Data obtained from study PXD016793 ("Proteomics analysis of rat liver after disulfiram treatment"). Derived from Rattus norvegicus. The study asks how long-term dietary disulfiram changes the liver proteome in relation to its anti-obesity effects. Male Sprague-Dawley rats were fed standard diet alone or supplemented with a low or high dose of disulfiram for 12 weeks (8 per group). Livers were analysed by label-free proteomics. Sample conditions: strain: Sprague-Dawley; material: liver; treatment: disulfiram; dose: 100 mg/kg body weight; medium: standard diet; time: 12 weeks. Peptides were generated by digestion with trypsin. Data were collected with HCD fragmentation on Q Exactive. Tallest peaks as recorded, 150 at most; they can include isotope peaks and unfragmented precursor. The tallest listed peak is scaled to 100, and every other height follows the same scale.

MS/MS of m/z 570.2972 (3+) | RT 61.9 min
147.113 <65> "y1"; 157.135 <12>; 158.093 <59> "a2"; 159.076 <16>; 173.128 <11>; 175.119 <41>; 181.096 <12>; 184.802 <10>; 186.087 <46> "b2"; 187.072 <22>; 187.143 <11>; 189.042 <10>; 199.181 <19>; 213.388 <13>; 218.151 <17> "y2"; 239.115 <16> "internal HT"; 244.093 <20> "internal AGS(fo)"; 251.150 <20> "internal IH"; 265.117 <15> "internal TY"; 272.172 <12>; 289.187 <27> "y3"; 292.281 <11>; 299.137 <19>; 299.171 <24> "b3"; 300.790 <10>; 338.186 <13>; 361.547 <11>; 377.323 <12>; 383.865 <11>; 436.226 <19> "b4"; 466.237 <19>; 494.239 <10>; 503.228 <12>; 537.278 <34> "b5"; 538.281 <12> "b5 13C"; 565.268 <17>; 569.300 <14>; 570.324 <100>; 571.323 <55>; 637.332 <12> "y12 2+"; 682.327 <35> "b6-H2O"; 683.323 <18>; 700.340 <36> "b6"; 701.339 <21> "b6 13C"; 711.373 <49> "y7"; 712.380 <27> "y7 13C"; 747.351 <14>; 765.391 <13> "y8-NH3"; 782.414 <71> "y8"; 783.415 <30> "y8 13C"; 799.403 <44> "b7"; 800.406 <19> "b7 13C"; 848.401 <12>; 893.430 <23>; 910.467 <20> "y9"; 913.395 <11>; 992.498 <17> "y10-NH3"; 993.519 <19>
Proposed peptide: NAIHTYVQAGS(fo)HIAAK [strong, 85%]
Mods: formylation on S11 | Precursor error: +0.3 ppm | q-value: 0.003 | Protein: Catalase (Cat, P04762) | Species: Rattus norvegicus | Observed mass: 1707.870 Da